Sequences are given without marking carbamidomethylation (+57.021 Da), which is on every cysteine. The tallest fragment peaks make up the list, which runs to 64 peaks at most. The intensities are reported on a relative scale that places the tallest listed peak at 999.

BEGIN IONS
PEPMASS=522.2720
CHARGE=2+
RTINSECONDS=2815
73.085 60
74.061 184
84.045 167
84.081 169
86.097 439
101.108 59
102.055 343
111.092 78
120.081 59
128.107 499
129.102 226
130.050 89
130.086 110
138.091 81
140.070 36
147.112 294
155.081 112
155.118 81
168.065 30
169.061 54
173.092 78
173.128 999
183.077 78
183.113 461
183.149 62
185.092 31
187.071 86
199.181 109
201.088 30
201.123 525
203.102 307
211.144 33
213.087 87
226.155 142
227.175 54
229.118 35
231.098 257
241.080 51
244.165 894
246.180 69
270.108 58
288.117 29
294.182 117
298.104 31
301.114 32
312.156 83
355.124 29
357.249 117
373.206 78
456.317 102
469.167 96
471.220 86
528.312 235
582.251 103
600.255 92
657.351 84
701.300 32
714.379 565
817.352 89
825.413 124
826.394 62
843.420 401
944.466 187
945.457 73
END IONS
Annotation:
y1 +K 147.11
y2 +P 244.17
y3 +L 357.25
y5 +GN 528.31
y6 +E 657.35
y7 +G 714.38
y8 +E 843.42
y9 +T 944.47
b2 +VT 201.12
y1-H2O 129.10
y1-NH3 130.09
y2-H2O 226.16
y8-H2O 825.41
y8-NH3 826.39
b2-H2O 183.11
b3-H2O 312.16
a2 173.13
internal EG-H2O 169.06
internal LP-CO 183.15
internal EG 187.07
internal TE-CO 203.10
internal LP 211.14
internal TE-H2O 213.09
internal TE 231.10
internal TEG-H2O 270.11
internal TEG 288.12
internal EGN 301.11
imm T 74.06
imm E-H2O 84.05
imm K-NH3 84.08
imm L/I 86.10
imm K 101.11
imm E 102.06
Hits:
1) VTEGEGNLPK, probability 0.99
PTMs: none; Formula: C44H74N12O17; Theoretical neutral mass: 1042.5295 Da; Mass error: -0.0 ppm; Explained intensity: 75%; Order not fixed by the main ion series: G6-N7

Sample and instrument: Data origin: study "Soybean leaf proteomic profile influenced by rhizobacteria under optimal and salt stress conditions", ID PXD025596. Sample from Glycine max. Experimental condition: material: leaf; setting: growth chamber, vermiculite; time: 28 days after planting. The protein sample was treated with trypsin for digestion. Which instrument? Q Exactive HF.